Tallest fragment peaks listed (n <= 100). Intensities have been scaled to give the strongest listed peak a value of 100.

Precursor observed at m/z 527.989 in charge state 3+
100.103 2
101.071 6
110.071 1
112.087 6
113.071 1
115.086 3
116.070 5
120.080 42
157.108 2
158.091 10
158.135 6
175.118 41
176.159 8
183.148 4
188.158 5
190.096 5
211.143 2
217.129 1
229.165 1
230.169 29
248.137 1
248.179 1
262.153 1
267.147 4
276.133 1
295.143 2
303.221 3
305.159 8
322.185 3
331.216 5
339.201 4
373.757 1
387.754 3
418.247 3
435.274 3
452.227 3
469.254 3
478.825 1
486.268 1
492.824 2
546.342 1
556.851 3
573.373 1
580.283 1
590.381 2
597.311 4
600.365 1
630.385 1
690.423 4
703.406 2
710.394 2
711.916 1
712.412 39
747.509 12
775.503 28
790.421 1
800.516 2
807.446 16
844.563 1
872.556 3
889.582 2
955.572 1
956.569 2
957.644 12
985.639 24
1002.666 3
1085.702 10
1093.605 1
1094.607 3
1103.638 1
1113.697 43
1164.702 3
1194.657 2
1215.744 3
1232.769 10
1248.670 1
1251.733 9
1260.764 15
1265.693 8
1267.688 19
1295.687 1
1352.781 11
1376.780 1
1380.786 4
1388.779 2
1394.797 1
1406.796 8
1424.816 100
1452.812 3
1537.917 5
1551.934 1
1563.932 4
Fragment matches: b6 at 1113.697; Imm-F at 120.080; y1 at 175.118; intact tag at 230.169; b3 at 775.503; b5 at 985.639; y6 at 807.446; b7 at 1260.764; a5 at 957.644; a3 at 747.509; y1-NH3 at 158.091; a7 at 1232.769; a6 at 1085.702; y8 at 1251.733; y2-NH3 at 305.159; Imm-R-NH3 at 112.087; Imm-Q at 101.071; b1 at 331.216; int(PIQ) at 339.201; y4 at 597.311; int(PI-CO) at 183.148; int(FF-CO) at 267.147; b4 at 872.556; y2 at 322.185; a1 at 303.221; y7 at 1164.702; y3 at 469.254; b2 at 418.247; y3-NH3 at 452.227; int(PI) at 211.143; y5 at 710.394; y1-H2O at 157.108; int(FF) at 295.143; y6-NH3 at 790.421; int(PIQF) at 486.268; y4-NH3 at 580.283; a4 at 844.563; int(QF) at 276.133; int(QF-CO) at 248.137
Top hit: (tmt)-TSK(tmt)PIQFFR 99%
Modified residues: a TMT 6/10/11-plex tag on the N-terminus and a TMT 6/10/11-plex tag on K3 | Elemental formula: C69[13C]8H122N16[15N]2O17 | Monoisotopic mass: 1580.9444 Da | Intensity explained: 56% | Backbone bonds with an ion: 8 of 8 | Source protein: ZP domain-containing protein (NEMVEDRAFT_v1g204835, A7S0C8) | Position in protein: 274-282

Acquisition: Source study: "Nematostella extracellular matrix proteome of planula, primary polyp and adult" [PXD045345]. The sample analysed here came from Nematostella vectensis. The protease used was trypsin. Instrument | Q Exactive.